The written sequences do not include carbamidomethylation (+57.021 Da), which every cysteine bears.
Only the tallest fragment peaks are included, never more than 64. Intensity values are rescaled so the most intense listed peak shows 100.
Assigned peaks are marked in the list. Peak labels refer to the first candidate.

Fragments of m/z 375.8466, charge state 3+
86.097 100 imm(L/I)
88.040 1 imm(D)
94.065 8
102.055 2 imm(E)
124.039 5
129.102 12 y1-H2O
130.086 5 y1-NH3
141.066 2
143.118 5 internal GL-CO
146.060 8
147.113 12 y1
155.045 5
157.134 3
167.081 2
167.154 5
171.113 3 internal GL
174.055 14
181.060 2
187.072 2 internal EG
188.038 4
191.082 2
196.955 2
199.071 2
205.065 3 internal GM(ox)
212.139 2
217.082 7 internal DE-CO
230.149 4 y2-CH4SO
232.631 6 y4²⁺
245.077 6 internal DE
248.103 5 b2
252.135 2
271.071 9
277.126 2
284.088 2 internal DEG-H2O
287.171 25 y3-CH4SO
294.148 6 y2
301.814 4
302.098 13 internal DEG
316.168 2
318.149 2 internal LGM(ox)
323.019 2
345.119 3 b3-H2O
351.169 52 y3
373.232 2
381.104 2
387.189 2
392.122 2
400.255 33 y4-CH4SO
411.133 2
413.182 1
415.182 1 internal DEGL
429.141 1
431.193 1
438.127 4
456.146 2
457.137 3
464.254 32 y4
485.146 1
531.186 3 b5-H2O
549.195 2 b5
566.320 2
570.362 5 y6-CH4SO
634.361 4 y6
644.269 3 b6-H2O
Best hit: GW(kyn)DEGLLGM(ox)K
Estimated confidence: strong, 90%
Mods: oxidation to kynurenine on W2 and oxidation on M9 | Precursor mass error: +0.7 ppm | Cleavages seen: 7 of 9 | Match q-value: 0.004 | Protein match: peptidylprolyl isomerase (SMACR_04446, A0A8S8ZUN0) | Residues: 121-130 | Species: Sordaria macrospora | Precursor neutral mass: 1124.518 Da

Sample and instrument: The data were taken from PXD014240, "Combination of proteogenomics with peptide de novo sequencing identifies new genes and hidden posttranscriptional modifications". Sampled organism(s): Sordaria macrospora. The sample: strain: R19027 (wild type); genotype: wild type; genome: PRJNA391581; material: mycelium; time: 7 days; medium: BMM liquid medium; method: trypsin digestion, pH 8. Proteolysis: trypsin.